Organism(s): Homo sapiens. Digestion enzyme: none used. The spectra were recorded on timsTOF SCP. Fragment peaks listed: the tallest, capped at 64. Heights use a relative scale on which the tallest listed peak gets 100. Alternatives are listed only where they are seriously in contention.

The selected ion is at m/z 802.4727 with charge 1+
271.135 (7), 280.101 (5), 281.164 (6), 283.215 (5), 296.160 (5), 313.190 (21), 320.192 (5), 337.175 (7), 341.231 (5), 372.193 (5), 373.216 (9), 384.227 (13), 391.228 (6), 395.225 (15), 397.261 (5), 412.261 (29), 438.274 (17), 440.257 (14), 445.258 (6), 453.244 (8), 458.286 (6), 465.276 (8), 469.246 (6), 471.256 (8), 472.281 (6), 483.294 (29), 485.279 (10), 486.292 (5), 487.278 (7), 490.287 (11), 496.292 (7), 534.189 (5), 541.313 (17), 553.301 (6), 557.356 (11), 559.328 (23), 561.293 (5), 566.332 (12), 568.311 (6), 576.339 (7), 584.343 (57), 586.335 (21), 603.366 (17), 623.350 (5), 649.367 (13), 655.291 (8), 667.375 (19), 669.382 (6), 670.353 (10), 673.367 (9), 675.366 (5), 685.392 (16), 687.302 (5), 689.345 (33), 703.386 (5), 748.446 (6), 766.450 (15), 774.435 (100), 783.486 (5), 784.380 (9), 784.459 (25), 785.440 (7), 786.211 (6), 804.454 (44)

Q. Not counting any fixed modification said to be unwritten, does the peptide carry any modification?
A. No.

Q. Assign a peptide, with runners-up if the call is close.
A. AQIVATTV
ID confidence: fairly confident
Not ruled out: IAQVATIS, doubtful
Different peptides fit this precursor.

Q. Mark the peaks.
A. 320.192 -> y3 +TTV; 391.228 -> y4 +A; 490.287 -> y5 +V; 603.366 -> y6 +I; 313.190 -> b3 +AQI; 412.261 -> b4 +V; 483.294 -> b5 +A; 584.343 -> b6 +T; 685.392 -> b7 +T; 373.216 -> y4-H2O; 472.281 -> y5-H2O; 395.225 -> b4-NH3; 465.276 -> b5-H2O; 566.332 -> b6-H2O; 667.375 -> b7-H2O; 784.459 -> parent-H2O; 785.440 -> parent-NH3

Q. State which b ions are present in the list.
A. b3, b4, b5, b6 and b7.

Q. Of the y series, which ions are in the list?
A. y3, y4, y5 and y6.

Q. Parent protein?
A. Transient receptor potential cation channel subfamily V member 6 (TRPV6, Q9H1D0), residues 635 to 642.